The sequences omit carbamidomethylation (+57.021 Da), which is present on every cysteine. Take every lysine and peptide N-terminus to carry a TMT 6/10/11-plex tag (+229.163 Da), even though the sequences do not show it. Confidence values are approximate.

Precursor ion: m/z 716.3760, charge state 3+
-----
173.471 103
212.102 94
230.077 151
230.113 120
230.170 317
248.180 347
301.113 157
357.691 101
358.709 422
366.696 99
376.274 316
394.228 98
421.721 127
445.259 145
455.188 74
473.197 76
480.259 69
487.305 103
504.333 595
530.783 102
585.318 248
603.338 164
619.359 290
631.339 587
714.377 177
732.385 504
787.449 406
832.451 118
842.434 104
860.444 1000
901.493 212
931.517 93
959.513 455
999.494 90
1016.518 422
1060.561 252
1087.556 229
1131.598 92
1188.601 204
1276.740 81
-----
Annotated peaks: 376.27 is y1 +K, 504.33 is y2 +Q, 619.36 is y3 +D, 358.71 is y4++ +P, 787.45 is y5 +A, 394.23 is y5++, 901.49 is y6 +N, 1016.52 is y7 +N[+0.9840], 1087.56 is y8 +A, 1188.60 is y9 +T, 445.26 is b3 +SAG, 631.34 is b4 +W, 732.39 is b5 +T, 860.44 is b6 +Q, 959.51 is b7 +V, 1060.56 is b8 +T, 1131.60 is b9 +A, 487.31 is y2-NH3, 999.49 is y7-NH3, 714.38 is b5-H2O, 842.43 is b6-H2O, 832.45 is a6, 931.52 is a7, 212.10 is internal TQ-H2O, 230.08 is internal N[+0.9840]N, 230.11 is internal TQ, 301.11 is internal AN[+0.9840]N, 230.17 is tag ion
Putative peptide: SAGWTQVTAN[+0.9840]NAPDQK
Reliability: 80%
Lower-ranked matches: SAGWTQVTANN[+0.9840]APDQK 20%
Measured neutral mass: 2146.106 Da

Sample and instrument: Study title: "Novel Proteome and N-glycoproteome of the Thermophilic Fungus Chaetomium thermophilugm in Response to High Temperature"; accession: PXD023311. The sample was sourced from Thermochaetoides thermophila. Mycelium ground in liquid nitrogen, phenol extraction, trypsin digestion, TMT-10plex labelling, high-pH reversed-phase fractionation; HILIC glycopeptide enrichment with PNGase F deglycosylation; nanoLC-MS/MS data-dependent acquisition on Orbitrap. Conditions of this sample: strain: CGMCC 3.17990; material: mycelium; medium: CCM medium; time: 3 days growth; temperature: 30, 50 and 55 °C mixed in one TMT set; fraction: 13. Protein cleavage by trypsin. Fragmentation was carried out by HCD, with Q Exactive Plus as the instrument.